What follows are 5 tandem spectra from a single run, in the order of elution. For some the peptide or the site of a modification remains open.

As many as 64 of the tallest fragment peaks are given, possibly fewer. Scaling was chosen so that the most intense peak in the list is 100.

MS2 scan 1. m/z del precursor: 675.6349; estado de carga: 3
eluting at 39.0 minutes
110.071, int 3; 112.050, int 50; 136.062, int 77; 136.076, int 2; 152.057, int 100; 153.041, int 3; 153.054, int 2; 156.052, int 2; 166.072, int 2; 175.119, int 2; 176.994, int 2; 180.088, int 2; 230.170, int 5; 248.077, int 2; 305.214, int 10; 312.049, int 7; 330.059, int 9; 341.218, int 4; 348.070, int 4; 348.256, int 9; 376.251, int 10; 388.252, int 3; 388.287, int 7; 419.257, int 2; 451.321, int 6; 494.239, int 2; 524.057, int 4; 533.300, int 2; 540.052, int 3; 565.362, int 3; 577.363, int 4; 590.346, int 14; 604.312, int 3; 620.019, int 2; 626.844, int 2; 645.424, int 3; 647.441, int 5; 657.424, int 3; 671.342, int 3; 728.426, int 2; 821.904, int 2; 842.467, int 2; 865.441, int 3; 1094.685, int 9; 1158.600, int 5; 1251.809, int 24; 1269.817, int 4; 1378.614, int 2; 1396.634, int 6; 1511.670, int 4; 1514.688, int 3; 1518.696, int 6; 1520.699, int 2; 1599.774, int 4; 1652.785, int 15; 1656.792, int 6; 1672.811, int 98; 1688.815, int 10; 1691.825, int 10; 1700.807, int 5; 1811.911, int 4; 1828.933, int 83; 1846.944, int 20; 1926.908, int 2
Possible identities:
1) (tmtpro)-NNS(ph)S(ph)C(cam)RNYNK(tmtpro), probability 90%
Molecular formula: C64[13C]14H129N21[15N]4O31P2S
Theoretical neutral mass: 2023.8833 Da
Cleavages seen: 7 of 9
From protein: Gap junction alpha-1 protein (Gja1, P08050)
Protein positions: 294-303
Observed mass: 2023.883 Da
Annotation:
110.071, int 3 "?"; 112.050, int 50 "?"; 136.062, int 77 "?"; 136.076, int 2 "immonium Y"; 152.057, int 100 "?"; 153.041, int 3 "?"; 153.054, int 2 "?"; 156.052, int 2 "?"; 166.072, int 2 "?"; 175.119, int 2 "?"; 176.994, int 2 "?"; 180.088, int 2 "?"; 230.170, int 5 "?"; 248.077, int 2 "?"; 305.214, int 10 "cleaved tag"; 312.049, int 7 "?"; 330.059, int 9 "?"; 341.218, int 4 "?"; 348.070, int 4 "?"; 348.256, int 9 "?"; 376.251, int 10 "?"; 388.252, int 3 "?"; 388.287, int 7 "?"; 419.257, int 2 "b1"; 451.321, int 6 "y1"; 494.239, int 2 "?"; 524.057, int 4 "?"; 533.300, int 2 "b2"; 540.052, int 3 "?"; 565.362, int 3 "y2"; 577.363, int 4 "?"; 590.346, int 14 "?"; 604.312, int 3 "?"; 620.019, int 2 "?"; 626.844, int 2 "?"; 645.424, int 3 "?"; 647.441, int 5 "?"; 657.424, int 3 "?"; 671.342, int 3 "?"; 728.426, int 2 "y3"; 821.904, int 2 "?"; 842.467, int 2 "y4"; 865.441, int 3 "?"; 1094.685, int 9 "?"; 1158.600, int 5 "y6"; 1251.809, int 24 "?"; 1269.817, int 4 "?"; 1378.614, int 2 "?"; 1396.634, int 6 "?"; 1511.670, int 4 "?"; 1514.688, int 3 "?"; 1518.696, int 6 "?"; 1520.699, int 2 "?"; 1599.774, int 4 "?"; 1652.785, int 15 "?"; 1656.792, int 6 "?"; 1672.811, int 98 "?"; 1688.815, int 10 "?"; 1691.825, int 10 "?"; 1700.807, int 5 "?"; 1811.911, int 4 "?"; 1828.933, int 83 "?"; 1846.944, int 20 "?"; 1926.908, int 2 "?"

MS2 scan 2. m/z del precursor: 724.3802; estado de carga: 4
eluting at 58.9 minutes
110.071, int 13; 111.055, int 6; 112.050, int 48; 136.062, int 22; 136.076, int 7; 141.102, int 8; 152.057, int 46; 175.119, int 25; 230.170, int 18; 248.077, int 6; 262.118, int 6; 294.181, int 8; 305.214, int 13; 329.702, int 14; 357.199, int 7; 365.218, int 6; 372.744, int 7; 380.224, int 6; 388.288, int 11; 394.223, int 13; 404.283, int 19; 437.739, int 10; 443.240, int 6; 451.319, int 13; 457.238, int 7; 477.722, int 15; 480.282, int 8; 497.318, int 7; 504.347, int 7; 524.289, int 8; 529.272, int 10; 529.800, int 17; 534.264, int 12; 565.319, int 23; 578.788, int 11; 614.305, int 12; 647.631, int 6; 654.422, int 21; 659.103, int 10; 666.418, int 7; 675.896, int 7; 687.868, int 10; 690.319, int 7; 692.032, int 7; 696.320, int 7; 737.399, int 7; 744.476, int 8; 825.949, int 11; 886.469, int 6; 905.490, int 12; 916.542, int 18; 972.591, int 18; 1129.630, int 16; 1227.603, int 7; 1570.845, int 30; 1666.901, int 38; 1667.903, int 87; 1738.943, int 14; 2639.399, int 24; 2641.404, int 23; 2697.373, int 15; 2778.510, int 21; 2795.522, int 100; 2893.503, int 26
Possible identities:
1) (tmtpro)-RQS(ph)ESIAAPPVASEDIDK(tmtpro)HR, probability 99%
Molecular formula: C108[13C]14H203N32[15N]4O42P
Theoretical neutral mass: 2893.4944 Da
Cleavages seen: 9 of 19
From protein: Dmx-like 2 (Dmxl2, F1M3W5)
Protein positions: 2395-2414
Observed mass: 2893.492 Da
Annotation:
110.071, int 13 "immonium H"; 111.055, int 6 "?"; 112.050, int 48 "?"; 136.062, int 22 "?"; 136.076, int 7 "?"; 141.102, int 8 "?"; 152.057, int 46 "?"; 175.119, int 25 "y1"; 230.170, int 18 "?"; 248.077, int 6 "?"; 262.118, int 6 "?"; 294.181, int 8 "internal PPV"; 305.214, int 13 "cleaved tag"; 329.702, int 14 "b3-H3PO4 2+"; 357.199, int 7 "?"; 365.218, int 6 "internal APPV"; 372.744, int 7 "y3 2+"; 380.224, int 6 "?"; 388.288, int 11 "?"; 394.223, int 13 "b4-H3PO4 2+"; 404.283, int 19 "?"; 437.739, int 10 "b5-H3PO4 2+"; 443.240, int 6 "?"; 451.319, int 13 "?"; 457.238, int 7 "?"; 477.722, int 15 "b5-H2O 2+"; 480.282, int 8 "?"; 497.318, int 7 "?"; 504.347, int 7 "?"; 524.289, int 8 "y11 3+"; 529.272, int 10 "?"; 529.800, int 17 "b7-H3PO4 2+"; 534.264, int 12 "b6-H2O 2+"; 565.319, int 23 "b8-H3PO4 2+"; 578.788, int 11 "b7 2+"; 614.305, int 12 "b8 2+"; 647.631, int 6 "?"; 654.422, int 21 "?"; 659.103, int 10 "?"; 666.418, int 7 "?"; 675.896, int 7 "?"; 687.868, int 10 "y9 2+"; 690.319, int 7 "?"; 692.032, int 7 "?"; 696.320, int 7 "?"; 737.399, int 7 "y10 2+"; 744.476, int 8 "y3"; 825.949, int 11 "y12-NH3 2+"; 886.469, int 6 "?"; 905.490, int 12 "y14 2+"; 916.542, int 18 "?"; 972.591, int 18 "y5"; 1129.630, int 16 "b8-H3PO4"; 1227.603, int 7 "b8"; 1570.845, int 30 "y11"; 1666.901, int 38 "?"; 1667.903, int 87 "y12"; 1738.943, int 14 "y13"; 2639.399, int 24 "?"; 2641.404, int 23 "?"; 2697.373, int 15 "?"; 2778.510, int 21 "?"; 2795.522, int 100 "?"; 2893.503, int 26 "?"

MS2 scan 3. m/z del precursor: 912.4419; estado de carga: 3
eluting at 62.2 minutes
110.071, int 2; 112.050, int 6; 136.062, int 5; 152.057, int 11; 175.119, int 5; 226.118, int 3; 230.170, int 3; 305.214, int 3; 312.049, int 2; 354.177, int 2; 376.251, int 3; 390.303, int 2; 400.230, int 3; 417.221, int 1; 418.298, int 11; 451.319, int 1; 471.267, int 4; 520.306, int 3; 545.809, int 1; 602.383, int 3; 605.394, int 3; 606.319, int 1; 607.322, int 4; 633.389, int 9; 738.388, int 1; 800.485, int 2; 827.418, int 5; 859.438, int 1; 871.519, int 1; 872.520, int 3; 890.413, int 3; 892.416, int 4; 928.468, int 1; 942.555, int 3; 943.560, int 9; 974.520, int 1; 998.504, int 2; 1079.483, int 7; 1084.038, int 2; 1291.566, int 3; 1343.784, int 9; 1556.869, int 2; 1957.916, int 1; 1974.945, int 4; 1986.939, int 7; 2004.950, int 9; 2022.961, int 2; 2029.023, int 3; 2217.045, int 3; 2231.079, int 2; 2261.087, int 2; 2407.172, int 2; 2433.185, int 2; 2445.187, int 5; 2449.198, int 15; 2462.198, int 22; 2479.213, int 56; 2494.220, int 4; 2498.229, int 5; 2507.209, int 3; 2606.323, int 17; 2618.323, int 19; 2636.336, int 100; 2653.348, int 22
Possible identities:
1) (tmtpro)-ASGLPPTESNC(cam)EVPRPST(ph)APQR, probability 45%
2) (tmtpro)-ASGLPPTESNC(cam)EVPRPS(ph)TAPQR, probability 45%
From protein: Serine/threonine-protein kinase MARK2 (Mark2, A0A8I5Y7M0)
Protein positions: 540-561
Observed mass: 2734.304 Da
Annotation, taking the likeliest candidate:
110.071, int 2 "?"; 112.050, int 6 "?"; 136.062, int 5 "?"; 152.057, int 11 "?"; 175.119, int 5 "y1"; 226.118, int 3 "?"; 230.170, int 3 "?"; 305.214, int 3 "cleaved tag"; 312.049, int 2 "?"; 354.177, int 2 "?"; 376.251, int 3 "b1"; 390.303, int 2 "?"; 400.230, int 3 "y3"; 417.221, int 1 "?"; 418.298, int 11 "?"; 451.319, int 1 "?"; 471.267, int 4 "y4"; 520.306, int 3 "b3"; 545.809, int 1 "y10-H3PO4 2+"; 602.383, int 3 "?"; 605.394, int 3 "a4"; 606.319, int 1 "?"; 607.322, int 4 "?"; 633.389, int 9 "b4"; 738.388, int 1 "y7-H3PO4"; 800.485, int 2 "?"; 827.418, int 5 "?"; 859.438, int 1 "?"; 871.519, int 1 "?"; 872.520, int 3 "?"; 890.413, int 3 "?"; 892.416, int 4 "?"; 928.468, int 1 "?"; 942.555, int 3 "?"; 943.560, int 9 "?"; 974.520, int 1 "?"; 998.504, int 2 "?"; 1079.483, int 7 "?"; 1084.038, int 2 "b18-H3PO4 2+"; 1291.566, int 3 "?"; 1343.784, int 9 "?"; 1556.869, int 2 "?"; 1957.916, int 1 "?"; 1974.945, int 4 "?"; 1986.939, int 7 "?"; 2004.950, int 9 "y18-H3PO4"; 2022.961, int 2 "?"; 2029.023, int 3 "?"; 2217.045, int 3 "?"; 2231.079, int 2 "?"; 2261.087, int 2 "?"; 2407.172, int 2 "?"; 2433.185, int 2 "?"; 2445.187, int 5 "?"; 2449.198, int 15 "?"; 2462.198, int 22 "?"; 2479.213, int 56 "?"; 2494.220, int 4 "?"; 2498.229, int 5 "?"; 2507.209, int 3 "?"; 2606.323, int 17 "?"; 2618.323, int 19 "?"; 2636.336, int 100 "?"; 2653.348, int 22 "?"

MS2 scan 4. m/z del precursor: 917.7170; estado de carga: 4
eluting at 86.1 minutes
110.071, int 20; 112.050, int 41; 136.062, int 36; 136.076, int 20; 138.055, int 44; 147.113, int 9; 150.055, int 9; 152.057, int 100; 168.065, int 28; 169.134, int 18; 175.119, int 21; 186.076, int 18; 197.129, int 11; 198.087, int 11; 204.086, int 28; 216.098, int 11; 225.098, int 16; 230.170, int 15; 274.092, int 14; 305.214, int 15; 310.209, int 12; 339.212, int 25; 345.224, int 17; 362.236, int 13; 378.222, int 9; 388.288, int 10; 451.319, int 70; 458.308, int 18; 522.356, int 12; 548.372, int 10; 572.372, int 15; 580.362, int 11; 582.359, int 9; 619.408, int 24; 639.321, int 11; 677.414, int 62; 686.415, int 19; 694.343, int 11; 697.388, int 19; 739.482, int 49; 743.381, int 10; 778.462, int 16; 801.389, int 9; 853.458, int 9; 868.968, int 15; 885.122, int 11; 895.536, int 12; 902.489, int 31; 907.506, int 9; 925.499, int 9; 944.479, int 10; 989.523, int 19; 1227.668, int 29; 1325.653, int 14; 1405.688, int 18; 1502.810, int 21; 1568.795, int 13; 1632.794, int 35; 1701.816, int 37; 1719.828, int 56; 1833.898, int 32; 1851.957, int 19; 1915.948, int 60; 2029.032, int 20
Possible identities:
1) (tmtpro)-SHPSLSTTNQQM(ox)SPVIQSVGSTSSS(ph)PALLGIR, probability 65%
2) (tmtpro)-SHPSLSTTNQQM(ox)SPVIQSVGSTSS(ph)SPALLGIR, probability 20%
Observed mass: 3666.839 Da
Annotation, taking the likeliest candidate:
110.071, int 20 "immonium H"; 112.050, int 41 "?"; 136.062, int 36 "?"; 136.076, int 20 "?"; 138.055, int 44 "?"; 147.113, int 9 "?"; 150.055, int 9 "?"; 152.057, int 100 "?"; 168.065, int 28 "?"; 169.134, int 18 "?"; 175.119, int 21 "y1"; 186.076, int 18 "?"; 197.129, int 11 "?"; 198.087, int 11 "?"; 204.086, int 28 "?"; 216.098, int 11 "?"; 225.098, int 16 "?"; 230.170, int 15 "?"; 274.092, int 14 "?"; 305.214, int 15 "cleaved tag"; 310.209, int 12 "?"; 339.212, int 25 "?"; 345.224, int 17 "y3"; 362.236, int 13 "?"; 378.222, int 9 "?"; 388.288, int 10 "?"; 451.319, int 70 "?"; 458.308, int 18 "y4"; 522.356, int 12 "?"; 548.372, int 10 "?"; 572.372, int 15 "?"; 580.362, int 11 "?"; 582.359, int 9 "?"; 619.408, int 24 "?"; 639.321, int 11 "?"; 677.414, int 62 "?"; 686.415, int 19 "?"; 694.343, int 11 "?"; 697.388, int 19 "?"; 739.482, int 49 "y7"; 743.381, int 10 "b11 2+"; 778.462, int 16 "?"; 801.389, int 9 "?"; 853.458, int 9 "?"; 868.968, int 15 "?"; 885.122, int 11 "?"; 895.536, int 12 "y9-H3PO4"; 902.489, int 31 "?"; 907.506, int 9 "?"; 925.499, int 9 "?"; 944.479, int 10 "?"; 989.523, int 19 "?"; 1227.668, int 29 "y13-H3PO4"; 1325.653, int 14 "y13"; 1405.688, int 18 "?"; 1502.810, int 21 "?"; 1568.795, int 13 "b12-CH4SO"; 1632.794, int 35 "b12"; 1701.816, int 37 "b13-H2O"; 1719.828, int 56 "b13"; 1833.898, int 32 "?"; 1851.957, int 19 "y18"; 1915.948, int 60 "b15"; 2029.032, int 20 "b16"

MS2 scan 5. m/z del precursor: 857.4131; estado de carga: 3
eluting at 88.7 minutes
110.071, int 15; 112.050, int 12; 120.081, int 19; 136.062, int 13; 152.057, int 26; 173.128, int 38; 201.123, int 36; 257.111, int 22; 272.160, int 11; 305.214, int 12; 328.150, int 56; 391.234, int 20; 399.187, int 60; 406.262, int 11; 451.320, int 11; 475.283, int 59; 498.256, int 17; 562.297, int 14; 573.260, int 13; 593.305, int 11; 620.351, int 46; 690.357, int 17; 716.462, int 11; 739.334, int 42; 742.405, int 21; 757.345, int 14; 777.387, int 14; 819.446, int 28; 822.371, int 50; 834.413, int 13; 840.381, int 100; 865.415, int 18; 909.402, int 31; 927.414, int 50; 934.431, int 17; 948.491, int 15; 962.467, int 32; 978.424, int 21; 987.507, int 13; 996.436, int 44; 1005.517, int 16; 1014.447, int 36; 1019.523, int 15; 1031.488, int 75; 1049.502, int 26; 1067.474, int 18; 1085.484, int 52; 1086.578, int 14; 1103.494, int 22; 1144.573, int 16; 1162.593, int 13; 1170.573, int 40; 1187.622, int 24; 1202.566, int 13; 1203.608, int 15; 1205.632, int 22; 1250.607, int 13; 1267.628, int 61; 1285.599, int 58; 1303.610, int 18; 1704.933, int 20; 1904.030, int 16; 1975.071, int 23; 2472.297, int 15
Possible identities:
1) (tmtpro)-TS(ph)PSTSSAVTPPPVGNQSGQSIS, probability 90%
Molecular formula: C98[13C]7H174N27[15N]2O43P
Theoretical neutral mass: 2569.2233 Da
Cleavages seen: 7 of 22
From protein: Isoform XA of Plasma membrane calcium-transporting ATPase 4 (Atp2b4, Q64542-2)
Protein positions: 1147-1169
Observed mass: 2569.217 Da
Annotation:
110.071, int 15 "?"; 112.050, int 12 "?"; 120.081, int 19 "?"; 136.062, int 13 "?"; 152.057, int 26 "?"; 173.128, int 38 "?"; 201.123, int 36 "y2-H2O"; 257.111, int 22 "?"; 272.160, int 11 "internal AVT"; 305.214, int 12 "cleaved tag"; 328.150, int 56 "?"; 391.234, int 20 "internal PPPV"; 399.187, int 60 "?"; 406.262, int 11 "b1"; 451.320, int 11 "?"; 475.283, int 59 "b2-H3PO4"; 498.256, int 17 "?"; 562.297, int 14 "internal PPPVGN"; 573.260, int 13 "b2"; 593.305, int 11 "internal PPVGNQ"; 620.351, int 46 "?"; 690.357, int 17 "?"; 716.462, int 11 "?"; 739.334, int 42 "b4-H2O"; 742.405, int 21 "?"; 757.345, int 14 "b4"; 777.387, int 14 "?"; 819.446, int 28 "?"; 822.371, int 50 "?"; 834.413, int 13 "?"; 840.381, int 100 "b5-H2O"; 865.415, int 18 "?"; 909.402, int 31 "?"; 927.414, int 50 "b6-H2O"; 934.431, int 17 "?"; 948.491, int 15 "?"; 962.467, int 32 "?"; 978.424, int 21 "?"; 987.507, int 13 "?"; 996.436, int 44 "?"; 1005.517, int 16 "b8-H3PO4"; 1014.447, int 36 "b7-H2O"; 1019.523, int 15 "?"; 1031.488, int 75 "?"; 1049.502, int 26 "?"; 1067.474, int 18 "?"; 1085.484, int 52 "b8-H2O"; 1086.578, int 14 "?"; 1103.494, int 22 "b8"; 1144.573, int 16 "?"; 1162.593, int 13 "?"; 1170.573, int 40 "y12"; 1187.622, int 24 "?"; 1202.566, int 13 "b9"; 1203.608, int 15 "?"; 1205.632, int 22 "b10-H3PO4"; 1250.607, int 13 "y13-NH3"; 1267.628, int 61 "y13"; 1285.599, int 58 "b10-H2O"; 1303.610, int 18 "b10"; 1704.933, int 20 "?"; 1904.030, int 16 "?"; 1975.071, int 23 "?"; 2472.297, int 15 "?"

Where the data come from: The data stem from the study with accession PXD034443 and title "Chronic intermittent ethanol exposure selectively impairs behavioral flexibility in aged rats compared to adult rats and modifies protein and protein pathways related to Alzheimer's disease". Material from Rattus norvegicus was analysed. Sample details: material: hippocampus; time: young adult (8 weeks old at start); extract: phosphopeptide enrichment; tmt mix: ethanol gavage and water gavage rats; fraction: 10. The proteins were cleaved with trypsin. Source instrument: Q Exactive HF.